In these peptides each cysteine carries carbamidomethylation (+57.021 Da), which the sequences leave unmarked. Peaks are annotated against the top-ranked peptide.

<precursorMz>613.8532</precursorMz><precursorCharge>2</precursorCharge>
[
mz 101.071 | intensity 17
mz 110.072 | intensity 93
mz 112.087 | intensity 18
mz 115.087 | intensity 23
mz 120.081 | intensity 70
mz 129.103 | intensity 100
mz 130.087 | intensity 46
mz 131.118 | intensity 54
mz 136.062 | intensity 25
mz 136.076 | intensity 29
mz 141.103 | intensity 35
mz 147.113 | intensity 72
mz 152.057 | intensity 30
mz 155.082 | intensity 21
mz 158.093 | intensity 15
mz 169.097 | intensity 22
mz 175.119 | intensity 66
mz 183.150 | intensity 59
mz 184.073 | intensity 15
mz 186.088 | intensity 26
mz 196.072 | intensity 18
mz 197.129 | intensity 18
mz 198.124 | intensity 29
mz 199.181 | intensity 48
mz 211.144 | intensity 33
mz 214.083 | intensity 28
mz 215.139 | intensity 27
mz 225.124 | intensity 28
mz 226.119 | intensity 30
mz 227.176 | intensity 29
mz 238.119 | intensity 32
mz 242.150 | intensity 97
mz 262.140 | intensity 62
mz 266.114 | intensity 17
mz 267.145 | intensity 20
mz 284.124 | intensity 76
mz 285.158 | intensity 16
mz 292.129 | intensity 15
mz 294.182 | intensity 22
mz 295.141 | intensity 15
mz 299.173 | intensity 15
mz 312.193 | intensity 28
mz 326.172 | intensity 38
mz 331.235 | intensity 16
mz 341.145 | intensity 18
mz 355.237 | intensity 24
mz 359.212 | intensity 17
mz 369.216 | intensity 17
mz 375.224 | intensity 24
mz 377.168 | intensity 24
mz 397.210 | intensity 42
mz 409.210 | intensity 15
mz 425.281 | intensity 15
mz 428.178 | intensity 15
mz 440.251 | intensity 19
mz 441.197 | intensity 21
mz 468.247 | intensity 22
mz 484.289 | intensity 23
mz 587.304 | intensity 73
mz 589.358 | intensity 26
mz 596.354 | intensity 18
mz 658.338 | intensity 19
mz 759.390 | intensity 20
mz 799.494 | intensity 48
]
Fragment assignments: y1 +K 147.113 | y2 +D 262.140 | y3 +D 377.168 | y5 +PL 587.304 | y6 +A 658.338 | y7 +T 759.390 | b2 +LQ 242.150 | b3 +L 355.237 | y1-H2O 129.103 | y1-NH3 130.087 | b2-NH3 225.124 | int. PLD 326.172 | int. APLD 397.210 | int. PLDD 441.197 | immonium Q 101.071
Peptide call: LQLLTAPLDDK [very high, 99%]
Chemical formula: C55H95N13O18
Error: +0.0 ppm
Share of listed intensity explained: 33%
Bond coverage: 8 of 10
Protein: Branched-chain-amino-acid aminotransferase (NCU04292, Q1K779)
Residues whose order the peaks leave open: L1-Q2, P7-L8

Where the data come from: The sample is from Neurospora crassa. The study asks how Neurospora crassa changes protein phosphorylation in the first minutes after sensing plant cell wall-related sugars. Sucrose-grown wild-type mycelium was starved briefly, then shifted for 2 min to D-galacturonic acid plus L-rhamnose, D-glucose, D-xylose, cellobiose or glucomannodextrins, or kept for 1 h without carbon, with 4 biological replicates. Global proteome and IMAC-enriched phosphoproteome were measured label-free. Sample details: strain: FGSC 2489; genotype: wild type; medium: Vogel's salts, pre-grown on 2% sucrose; treatment: glucomannodextrins; dose: 2 mM; time: 2 minute; extract: IMAC phosphopeptide enrichment. Enzymatic digestion was performed using trypsin. Recorded on Q Exactive.